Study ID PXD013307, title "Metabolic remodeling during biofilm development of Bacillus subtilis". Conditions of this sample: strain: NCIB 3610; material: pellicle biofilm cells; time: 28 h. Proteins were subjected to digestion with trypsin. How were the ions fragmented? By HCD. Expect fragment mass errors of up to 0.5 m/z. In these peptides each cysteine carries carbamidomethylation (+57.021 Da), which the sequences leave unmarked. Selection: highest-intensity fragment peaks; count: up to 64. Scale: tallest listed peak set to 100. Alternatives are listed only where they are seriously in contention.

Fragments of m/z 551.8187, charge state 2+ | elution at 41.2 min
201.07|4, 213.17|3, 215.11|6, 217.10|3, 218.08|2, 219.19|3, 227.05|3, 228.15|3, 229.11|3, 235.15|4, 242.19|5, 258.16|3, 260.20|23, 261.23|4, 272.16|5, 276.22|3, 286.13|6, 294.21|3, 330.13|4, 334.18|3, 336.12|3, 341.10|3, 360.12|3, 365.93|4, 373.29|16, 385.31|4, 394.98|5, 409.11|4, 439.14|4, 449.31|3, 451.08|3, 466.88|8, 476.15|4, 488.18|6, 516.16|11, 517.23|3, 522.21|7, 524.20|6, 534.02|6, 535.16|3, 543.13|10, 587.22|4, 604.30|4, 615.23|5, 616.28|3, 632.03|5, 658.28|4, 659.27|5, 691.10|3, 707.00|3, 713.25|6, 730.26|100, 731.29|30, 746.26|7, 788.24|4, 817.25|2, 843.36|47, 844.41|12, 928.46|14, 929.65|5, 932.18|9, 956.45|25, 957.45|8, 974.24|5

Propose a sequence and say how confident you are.
RDLMVDILK
Posterior probability: 99%

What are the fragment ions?
242.19 (y2-H2O) | 260.20 (y2) | 272.16 (b2) | 373.29 (y3) | 516.16 (b4) | 517.23 (b4 iso1) | 615.23 (b5) | 616.28 (b5 iso1) | 713.25 (b6-NH3) | 730.26 (b6) | 731.29 (b6 iso1) | 843.36 (b7) | 844.41 (b7 iso1) | 928.46 (y8-H2O or a8) | 956.45 (b8) | 957.45 (b8 iso1)

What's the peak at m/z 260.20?
You are looking at y2 at m/z 260.20, which corresponds to the last 2 residues (LK), charge 1+.

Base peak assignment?
The peak at m/z 730.26 belongs to b6, i.e. the first 6 residues (RDLMVD), charge 1+.

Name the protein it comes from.
Putative aspartate aminotransferase YhdR (yhdR, O07587), residues 308 to 316.

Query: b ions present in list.
b2, b4, b5, b6, b7 and b8.